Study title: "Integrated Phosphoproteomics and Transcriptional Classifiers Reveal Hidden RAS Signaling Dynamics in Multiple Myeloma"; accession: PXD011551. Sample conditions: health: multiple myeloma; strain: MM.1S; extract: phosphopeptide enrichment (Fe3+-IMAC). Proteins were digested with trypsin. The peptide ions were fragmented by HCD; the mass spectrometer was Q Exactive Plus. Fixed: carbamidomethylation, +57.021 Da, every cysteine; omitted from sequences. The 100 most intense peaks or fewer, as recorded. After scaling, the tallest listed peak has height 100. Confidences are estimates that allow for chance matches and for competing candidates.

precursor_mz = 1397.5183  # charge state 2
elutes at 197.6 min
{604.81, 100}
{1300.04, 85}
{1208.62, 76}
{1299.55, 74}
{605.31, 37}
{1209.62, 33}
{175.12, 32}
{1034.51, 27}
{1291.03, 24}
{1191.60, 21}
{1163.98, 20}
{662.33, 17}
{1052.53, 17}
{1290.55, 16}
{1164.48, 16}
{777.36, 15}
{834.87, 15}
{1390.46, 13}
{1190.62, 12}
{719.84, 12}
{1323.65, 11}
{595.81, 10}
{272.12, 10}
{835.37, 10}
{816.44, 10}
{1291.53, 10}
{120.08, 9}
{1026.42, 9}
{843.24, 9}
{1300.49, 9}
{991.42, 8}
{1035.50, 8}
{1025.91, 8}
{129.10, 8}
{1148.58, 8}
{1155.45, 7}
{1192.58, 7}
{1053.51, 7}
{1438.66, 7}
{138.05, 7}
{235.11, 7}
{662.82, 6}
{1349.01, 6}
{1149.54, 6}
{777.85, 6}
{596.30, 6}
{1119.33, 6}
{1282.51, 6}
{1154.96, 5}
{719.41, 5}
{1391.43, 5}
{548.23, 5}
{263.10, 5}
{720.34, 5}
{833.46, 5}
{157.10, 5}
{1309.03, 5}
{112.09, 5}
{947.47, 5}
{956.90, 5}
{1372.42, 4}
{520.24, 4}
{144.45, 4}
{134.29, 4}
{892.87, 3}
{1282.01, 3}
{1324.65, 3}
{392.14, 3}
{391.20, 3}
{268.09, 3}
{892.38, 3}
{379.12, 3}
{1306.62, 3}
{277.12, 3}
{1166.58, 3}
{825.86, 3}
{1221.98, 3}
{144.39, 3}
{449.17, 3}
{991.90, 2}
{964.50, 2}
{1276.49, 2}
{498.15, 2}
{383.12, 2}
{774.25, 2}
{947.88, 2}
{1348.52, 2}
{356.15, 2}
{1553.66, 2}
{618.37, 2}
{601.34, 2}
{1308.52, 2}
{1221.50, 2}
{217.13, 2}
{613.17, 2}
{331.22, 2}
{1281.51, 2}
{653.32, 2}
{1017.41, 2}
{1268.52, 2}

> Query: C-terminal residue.
It is arginine (R).

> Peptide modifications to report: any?
Affirmative: phosphorylation on S6 and phosphorylation on S7.

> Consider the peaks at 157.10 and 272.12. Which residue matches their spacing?
The distance between the peaks is 115.02, which fits the residue mass of aspartate (D), 115.03.

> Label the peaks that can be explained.
y1 175.12; y2 331.22; y5 618.37; y6 719.41; y7 833.46; y8 964.50; y10 1208.62; y11 1323.65; y11^2 662.33; y12 1438.66; y12^2 719.84; y13^2 777.36; y14^2 834.87; y15^2 892.38; y16^2 956.90; b2 157.10; b3 272.12; b5 548.23; y5-NH3 601.34; y7-NH3 816.44; y8-NH3 947.47; y10-H2O 1190.62; y10-NH3 1191.60; y11-NH3 1306.62; y11-H2O^2 653.32; y14-H2O^2 825.86; y16-H2O^2 947.88; y17-H3PO4^2 991.42; a2 129.10; a5 520.24; prec-H3PO4^2 1348.52; int DFE 392.14; immonium R-NH3 112.09; immonium F 120.08; y11^2 13C 662.82; y12^2 13C 720.34; y13^2 13C 777.85; y14^2 13C 835.37; y10 13C 1209.62; y11 13C 1324.65

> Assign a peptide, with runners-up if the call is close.
GVDFES[Phospho]S[Phospho]EDDDDDPFMNTSSLRR, 0.99

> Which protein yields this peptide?
Double-strand break repair protein MRE11 (MRE11, P49959), residues 683 to 705.

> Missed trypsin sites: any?
Uncut after R22; total 1.

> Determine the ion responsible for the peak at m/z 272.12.
At m/z 272.12 the ion is b3, which denotes the first 3 residues (GVD), charge 1+.